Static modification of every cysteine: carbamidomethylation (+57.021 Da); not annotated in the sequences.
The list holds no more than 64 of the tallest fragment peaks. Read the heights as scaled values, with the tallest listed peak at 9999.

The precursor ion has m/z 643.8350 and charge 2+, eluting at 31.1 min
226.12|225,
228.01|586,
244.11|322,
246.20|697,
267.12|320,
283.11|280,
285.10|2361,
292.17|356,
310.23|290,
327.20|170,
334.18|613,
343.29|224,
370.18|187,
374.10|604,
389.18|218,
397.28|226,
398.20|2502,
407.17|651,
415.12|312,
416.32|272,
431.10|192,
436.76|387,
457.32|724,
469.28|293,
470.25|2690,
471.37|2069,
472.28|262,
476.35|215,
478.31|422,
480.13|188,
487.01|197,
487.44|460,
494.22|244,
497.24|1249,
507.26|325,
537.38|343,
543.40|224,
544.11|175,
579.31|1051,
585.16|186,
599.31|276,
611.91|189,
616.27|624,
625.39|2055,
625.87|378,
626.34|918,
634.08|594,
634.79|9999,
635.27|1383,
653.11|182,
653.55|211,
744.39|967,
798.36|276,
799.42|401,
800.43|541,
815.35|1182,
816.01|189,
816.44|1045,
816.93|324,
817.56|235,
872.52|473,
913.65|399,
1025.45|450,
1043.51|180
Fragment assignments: {"374.10": "y3 +AQR", "487.44": "y4 +L", "616.27": "y5 +E", "744.39": "y6 +Q", "872.52": "y7 +K", "579.31": "y10++ +GLD", "415.12": "b4", "543.40": "b5 +K", "800.43": "b7 +QE", "913.65": "b8 +L", "285.10": "y2-H2O", "469.28": "y4-H2O", "470.25": "y4-NH3", "599.31": "y5-NH3", "397.28": "b4-H2O", "398.20": "b4-NH3", "634.79": "parent-H2O++"}
Best candidate: EGLDKQELAQR - confident, 99%
Mods: none
Elemental formula: C53H91N17O20
Calculated mass: 1285.6626 Da
Explained intensity: 51%
Bonds covered: 6 of 10
Source protein: ABC1 atypical kinase-like domain-containing protein (AB1Y20_015845, A0AB34JZP6)
Position in protein: 416-426
Order not fixed by the main ion series: G2-D4, A9-R11

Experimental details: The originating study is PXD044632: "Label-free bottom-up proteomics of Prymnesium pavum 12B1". Source species: Prymnesium parvum. Recorded for this sample: strain: 12B1; material: lyophilized cell pellet; extract: tryptic peptides (urea/SDS lysate). enzyme=trypsin. Spectra were acquired by CID fragmentation; the instrument was Orbitrap Fusion. Fragment masses are of low resolution, good to about 0.5 m/z.